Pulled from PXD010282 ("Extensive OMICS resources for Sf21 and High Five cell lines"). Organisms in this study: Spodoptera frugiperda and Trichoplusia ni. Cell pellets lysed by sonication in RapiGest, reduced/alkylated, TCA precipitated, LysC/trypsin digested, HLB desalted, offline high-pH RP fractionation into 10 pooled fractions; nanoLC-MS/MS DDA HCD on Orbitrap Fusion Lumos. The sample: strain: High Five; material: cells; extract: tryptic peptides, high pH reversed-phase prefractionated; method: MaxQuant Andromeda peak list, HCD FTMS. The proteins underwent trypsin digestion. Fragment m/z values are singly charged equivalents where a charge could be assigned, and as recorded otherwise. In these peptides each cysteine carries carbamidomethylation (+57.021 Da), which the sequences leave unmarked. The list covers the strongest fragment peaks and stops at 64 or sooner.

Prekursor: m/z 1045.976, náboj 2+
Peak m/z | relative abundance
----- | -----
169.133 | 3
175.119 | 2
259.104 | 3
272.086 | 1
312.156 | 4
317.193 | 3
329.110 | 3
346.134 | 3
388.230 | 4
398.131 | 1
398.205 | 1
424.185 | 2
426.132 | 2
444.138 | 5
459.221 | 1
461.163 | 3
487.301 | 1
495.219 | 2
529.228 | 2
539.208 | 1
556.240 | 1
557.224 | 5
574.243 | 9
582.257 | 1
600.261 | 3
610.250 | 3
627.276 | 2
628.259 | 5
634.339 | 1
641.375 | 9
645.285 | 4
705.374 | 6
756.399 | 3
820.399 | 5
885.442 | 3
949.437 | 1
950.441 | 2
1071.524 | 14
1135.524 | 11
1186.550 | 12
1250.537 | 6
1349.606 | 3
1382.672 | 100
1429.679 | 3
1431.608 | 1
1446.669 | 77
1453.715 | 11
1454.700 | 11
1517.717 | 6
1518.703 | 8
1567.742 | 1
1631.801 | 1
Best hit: DSSGNLAPVDWEDAM(ox)VAAAR
P(correct): 0.99
Chemical formula: C87H135N25O33S; Monoisotopic mass: 2089.9375 Da; Bonds covered: 14 of 19; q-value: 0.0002
Interpreted peaks: 175.119: y1, 317.193: y3, 388.230: y4, 487.301: y5, 634.339: y6, 705.374: y7, 820.399: y8, 949.437: y9, 1135.524: y10, 1250.537: y11, 1349.606: y12, 1446.669: y13, 1517.717: y14, 461.163: b5, 574.243: b6, 645.285: b7, 641.375: y7-CH4SO, 756.399: y8-CH4SO, 885.442: y9-CH4SO, 1071.524: y10-CH4SO, 1186.550: y11-CH4SO, 1382.672: y13-CH4SO, 1453.715: y14-CH4SO, 272.086: b3-H2O, 329.110: b4-H2O, 444.138: b5-NH3, 556.240: b6-H2O, 557.224: b6-NH3, 627.276: b7-H2O, 628.259: b7-NH3, 259.104: int. SGN, 312.156: int. PVD, 346.134: int. SSGN, 950.441: y9 isotope